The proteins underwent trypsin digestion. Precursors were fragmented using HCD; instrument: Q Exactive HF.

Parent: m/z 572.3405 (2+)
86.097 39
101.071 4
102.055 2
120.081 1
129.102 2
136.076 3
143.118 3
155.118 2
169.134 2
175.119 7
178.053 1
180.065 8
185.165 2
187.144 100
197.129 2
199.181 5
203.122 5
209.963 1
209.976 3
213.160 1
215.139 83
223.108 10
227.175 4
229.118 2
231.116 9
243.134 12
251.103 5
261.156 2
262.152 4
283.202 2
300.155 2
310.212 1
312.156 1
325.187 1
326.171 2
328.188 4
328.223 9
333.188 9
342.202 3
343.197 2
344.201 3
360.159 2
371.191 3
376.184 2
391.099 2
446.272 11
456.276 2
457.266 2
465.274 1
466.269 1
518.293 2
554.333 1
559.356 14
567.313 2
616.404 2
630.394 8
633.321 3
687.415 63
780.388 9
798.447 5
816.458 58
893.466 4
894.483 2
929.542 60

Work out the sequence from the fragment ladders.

Precursor (2+) at m/z 572.3405: neutral mass 1142.666 Da.

Here is the y series, read from the C-terminus and starting from water plus a proton (19.018):
y1 175.119: +156.101 = R
y2 262.152: +87.033 = S
y3 333.188: +71.036 = A
y4 446.272: +113.084 = L/I
y5 559.356: +113.084 = L/I
y6 630.394: +71.038 = A
y7 687.415: +57.021 = G
y8 816.458: +129.043 = E
y9 929.542: +113.084 = L/I
From the end of the y ladder to the whole peptide (MH+): 214.13 = a mass that would fit L/I + T

b ions in order from the N-terminus, measured from a proton (1.007):
b2 215.139: +214.132 = a mass that would fit L/I + T
b3 328.223: +113.084 = L/I
b4 457.266: +129.043 = E

Result: <gap 214.132>LEGALLASR, incomplete where a mass is shown. Leu and Ile weigh the same, so both are written L.

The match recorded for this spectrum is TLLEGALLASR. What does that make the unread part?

214.132: TL, 214.132 by calculation
Its calculated mass is 1142.666 Da, and the precursor gives 1142.666.

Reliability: 99%
Fragment annotation: 86.10: imm L/I, 102.06: imm E, 175.12: y1, 187.14: a2, 197.13: b2-H2O, 199.18: internal LL-CO, 215.14: b2, 227.18: internal LL, 243.13: internal LE, 262.15: y2, 300.16: internal LEG, 310.21: b3-H2O, 328.22: b3, 333.19: y3, 371.19: internal LEGA, 446.27: y4, 457.27: b4, 465.27: y9++, 559.36: y5, 567.31: b6-H2O, 630.39: y6, 687.42: y7, 798.45: y8-H2O, 816.46: y8, 929.54: y9